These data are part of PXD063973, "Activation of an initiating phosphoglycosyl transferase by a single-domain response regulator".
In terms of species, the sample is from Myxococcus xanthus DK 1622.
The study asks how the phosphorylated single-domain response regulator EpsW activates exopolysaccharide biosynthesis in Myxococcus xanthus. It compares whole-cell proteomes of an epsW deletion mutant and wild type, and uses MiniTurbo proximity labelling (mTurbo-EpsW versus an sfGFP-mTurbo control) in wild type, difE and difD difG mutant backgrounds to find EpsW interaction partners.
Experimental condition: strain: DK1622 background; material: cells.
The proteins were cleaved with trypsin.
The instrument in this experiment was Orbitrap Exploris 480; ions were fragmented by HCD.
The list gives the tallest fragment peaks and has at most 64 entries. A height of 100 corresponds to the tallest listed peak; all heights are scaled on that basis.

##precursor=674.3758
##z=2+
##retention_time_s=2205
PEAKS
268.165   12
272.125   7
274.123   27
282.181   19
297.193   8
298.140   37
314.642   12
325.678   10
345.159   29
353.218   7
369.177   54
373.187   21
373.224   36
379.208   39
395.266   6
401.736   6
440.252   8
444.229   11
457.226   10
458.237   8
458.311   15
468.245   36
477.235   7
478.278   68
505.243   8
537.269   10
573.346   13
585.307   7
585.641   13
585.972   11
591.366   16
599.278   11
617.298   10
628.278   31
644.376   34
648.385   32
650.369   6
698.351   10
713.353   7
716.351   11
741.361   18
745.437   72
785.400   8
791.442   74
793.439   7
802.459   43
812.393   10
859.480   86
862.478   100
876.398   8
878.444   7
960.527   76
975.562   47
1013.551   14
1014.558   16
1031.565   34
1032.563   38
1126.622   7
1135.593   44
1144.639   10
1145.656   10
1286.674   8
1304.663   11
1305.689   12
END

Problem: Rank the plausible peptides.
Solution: VLC[Carbamidomethyl]LAFADLVAR, 0.99

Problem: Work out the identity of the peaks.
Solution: 345.159 = int C[Carbamidomethyl]LA, 373.187 = b3, 458.311 = y4, 644.376 = y6, 791.442 = y7, 862.478 = y8, 975.562 = y9, 1135.593 = y10

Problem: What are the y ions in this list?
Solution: y4, y6, y7, y8, y9 and y10.

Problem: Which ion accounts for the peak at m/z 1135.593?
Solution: The ion at m/z 1135.593 is y10, corresponding to the last 10 residues (CLAFADLVAR), charge 1+.

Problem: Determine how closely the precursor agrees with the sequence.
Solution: The calculated value is m/z 674.3763, and the resulting error is -0.7 ppm.

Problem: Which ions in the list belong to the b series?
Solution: b3.